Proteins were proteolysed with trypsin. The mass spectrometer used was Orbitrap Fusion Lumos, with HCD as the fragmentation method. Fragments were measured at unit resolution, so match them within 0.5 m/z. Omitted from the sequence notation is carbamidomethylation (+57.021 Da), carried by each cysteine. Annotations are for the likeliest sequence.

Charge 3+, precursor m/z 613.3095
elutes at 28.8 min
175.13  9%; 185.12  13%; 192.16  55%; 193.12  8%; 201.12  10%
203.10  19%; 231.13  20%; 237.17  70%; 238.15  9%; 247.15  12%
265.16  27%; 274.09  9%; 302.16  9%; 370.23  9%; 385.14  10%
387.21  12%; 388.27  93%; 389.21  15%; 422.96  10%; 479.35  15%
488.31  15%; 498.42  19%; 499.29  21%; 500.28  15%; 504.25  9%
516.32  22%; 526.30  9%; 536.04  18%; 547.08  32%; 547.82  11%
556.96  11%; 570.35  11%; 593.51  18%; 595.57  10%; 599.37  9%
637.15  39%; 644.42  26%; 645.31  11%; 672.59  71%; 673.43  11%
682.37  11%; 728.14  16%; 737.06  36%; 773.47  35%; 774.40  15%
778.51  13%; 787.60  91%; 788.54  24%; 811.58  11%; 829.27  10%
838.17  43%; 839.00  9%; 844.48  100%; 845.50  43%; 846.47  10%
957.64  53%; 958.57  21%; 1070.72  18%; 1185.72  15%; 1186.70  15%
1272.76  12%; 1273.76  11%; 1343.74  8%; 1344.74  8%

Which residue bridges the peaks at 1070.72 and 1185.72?
The spacing of 115.00 matches aspartate (D), whose residue mass is 115.03.

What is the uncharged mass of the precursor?
By the relation M = (m/z − 1.00728) × 3, M is 1836.907 Da.

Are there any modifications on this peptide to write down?
None to report.

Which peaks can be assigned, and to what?
y(4) (388.27), y(5) (516.32), y(6) (644.42), y(7) (773.47), y(7)^2 (387.21), y(8) (844.48), y(8)^2 (422.96), y(9) (957.64), y(9)^2 (479.35), y(10) (1070.72), y(10)^2 (536.04), y(11) (1185.72), y(11)^2 (593.51), y(12) (1272.76), y(12)^2 (637.15), y(13) (1343.74), y(13)^2 (672.59), y(14)^2 (737.06), y(15)^2 (787.60), y(16)^2 (838.17), b(2) (265.16), y(4)-18 (370.23), y(5)-17 (499.29), y(15)-18^2 (778.51), b(2)-18 (247.15), a(2) (237.17), y(4) isotope (389.21), y(6) isotope (645.31), y(8) isotope (845.50), y(9) isotope (958.57), y(12) isotope (1273.76), y(13) isotope (1344.74)

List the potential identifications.
YTTEASDLLAEKQPGSK
Reliability: near certain

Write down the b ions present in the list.
b2.

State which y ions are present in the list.
y4, y5, y6, y7, y8, y9, y10, y11, y12, y13, y14, y15 and y16.

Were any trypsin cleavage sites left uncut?
n = 1; after K12.

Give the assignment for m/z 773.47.
mz=773.47; ion=y(7); description=the last 7 residues (EKQPGSK), charge 1+